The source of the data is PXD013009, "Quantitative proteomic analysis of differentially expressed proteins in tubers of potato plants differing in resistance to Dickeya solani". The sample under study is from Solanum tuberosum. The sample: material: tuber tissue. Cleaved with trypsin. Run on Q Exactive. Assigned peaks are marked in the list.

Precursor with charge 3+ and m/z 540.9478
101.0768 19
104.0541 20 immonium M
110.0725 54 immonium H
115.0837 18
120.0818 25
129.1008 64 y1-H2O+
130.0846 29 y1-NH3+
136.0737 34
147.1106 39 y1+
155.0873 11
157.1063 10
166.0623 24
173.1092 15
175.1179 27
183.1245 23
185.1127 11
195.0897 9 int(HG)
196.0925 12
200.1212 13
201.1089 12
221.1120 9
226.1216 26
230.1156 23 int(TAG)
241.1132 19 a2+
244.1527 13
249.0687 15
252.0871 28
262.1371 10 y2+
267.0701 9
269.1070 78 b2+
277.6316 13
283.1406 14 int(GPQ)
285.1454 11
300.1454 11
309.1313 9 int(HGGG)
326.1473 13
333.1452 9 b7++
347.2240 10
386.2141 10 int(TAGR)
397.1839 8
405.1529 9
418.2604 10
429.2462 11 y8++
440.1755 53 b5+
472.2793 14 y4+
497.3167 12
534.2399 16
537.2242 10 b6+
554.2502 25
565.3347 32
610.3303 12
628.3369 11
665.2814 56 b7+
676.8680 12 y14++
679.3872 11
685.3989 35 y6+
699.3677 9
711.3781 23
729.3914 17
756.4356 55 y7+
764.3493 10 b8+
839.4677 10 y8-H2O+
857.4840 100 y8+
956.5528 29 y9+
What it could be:
1) MHGGGPQVTAGRPLDK, probability 99%
Mods: none
Mass error: +0.8 ppm
Bond coverage: 10 of 15
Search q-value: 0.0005
Residues whose order the peaks leave open: M1-H2, G11-R12, P13-L14